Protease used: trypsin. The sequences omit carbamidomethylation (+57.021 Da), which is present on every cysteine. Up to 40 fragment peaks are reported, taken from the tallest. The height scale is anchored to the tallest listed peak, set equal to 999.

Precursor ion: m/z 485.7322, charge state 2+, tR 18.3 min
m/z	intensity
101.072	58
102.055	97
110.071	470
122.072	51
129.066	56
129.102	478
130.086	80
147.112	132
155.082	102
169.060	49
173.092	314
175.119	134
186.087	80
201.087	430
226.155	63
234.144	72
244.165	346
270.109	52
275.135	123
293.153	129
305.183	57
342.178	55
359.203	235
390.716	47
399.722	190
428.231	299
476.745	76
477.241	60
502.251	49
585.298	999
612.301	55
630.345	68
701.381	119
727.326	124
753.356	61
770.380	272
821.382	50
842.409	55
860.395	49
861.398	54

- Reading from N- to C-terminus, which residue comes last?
  It is arginine (R).

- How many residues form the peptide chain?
  Residue count: 9.

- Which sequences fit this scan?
  AEGQPEPSR
Certainty: high

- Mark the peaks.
  101.072 imm(Q) | 102.055 imm(E) | 173.092 a2 | 175.119 y1 | 186.087 internal-GQ | 201.087 b2 | 293.153 y5^2 | 342.178 y3-NH3 | 359.203 y3 | 585.298 y5 | 753.356 y7-NH3 | 770.380 y7

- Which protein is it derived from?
  Receptor-type tyrosine-protein phosphatase-like N (Ptprn, Q60673), residues 645 to 653.